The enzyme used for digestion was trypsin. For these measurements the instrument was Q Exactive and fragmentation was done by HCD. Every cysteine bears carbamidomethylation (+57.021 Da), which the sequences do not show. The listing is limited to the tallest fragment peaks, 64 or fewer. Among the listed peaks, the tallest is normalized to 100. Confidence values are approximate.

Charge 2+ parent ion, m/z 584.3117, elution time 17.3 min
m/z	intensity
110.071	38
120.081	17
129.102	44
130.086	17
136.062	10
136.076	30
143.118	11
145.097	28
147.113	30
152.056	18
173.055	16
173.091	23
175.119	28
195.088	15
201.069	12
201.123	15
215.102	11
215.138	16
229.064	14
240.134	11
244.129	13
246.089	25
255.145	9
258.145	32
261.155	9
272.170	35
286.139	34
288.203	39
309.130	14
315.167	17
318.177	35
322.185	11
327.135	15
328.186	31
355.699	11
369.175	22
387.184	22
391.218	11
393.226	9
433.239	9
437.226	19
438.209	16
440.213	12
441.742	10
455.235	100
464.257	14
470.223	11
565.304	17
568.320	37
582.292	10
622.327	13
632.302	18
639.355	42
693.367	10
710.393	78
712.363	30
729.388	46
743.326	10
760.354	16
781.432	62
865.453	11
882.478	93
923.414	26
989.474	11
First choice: DGITAAAIHGNK - confident
Modified residues: none
Elemental formula: C49H82N16O17
Calculated monoisotopic mass: 1166.6044 Da
Error: +3.8 ppm
Intensity explained: 65%
Bonds covered: 10 of 11
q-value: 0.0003
Labelled peaks: 110.071: imm H, 129.102: y1-H2O+, 130.086: y1-NH3+, 145.097: internal-TA-CO, 147.113: y1+, 173.055: b2+, 173.091: internal-TA, 195.088: internal-HG, 215.138: internal-IT, 244.129: y2-NH3+, 258.145: a3+, 261.155: y2+, 286.139: b3+, 309.130: internal-HGN, 315.167: internal-TAAA, 318.177: y3+, 322.185: internal-AIH, 355.699: y7++, 369.175: b4-H2O+, 387.184: b4+, 391.218: y8++, 393.226: internal-AAIH, 437.226: y4-H2O+, 438.209: y4-NH3+, 440.213: b5-H2O+, 441.742: y9++, 455.235: y4+, 568.320: y5+, 582.292: b7-H2O+, 622.327: y6-NH3+, 639.355: y6+, 693.367: y7-NH3+, 710.393: y7+, 781.432: y8+, 865.453: y9-NH3+, 882.478: y9+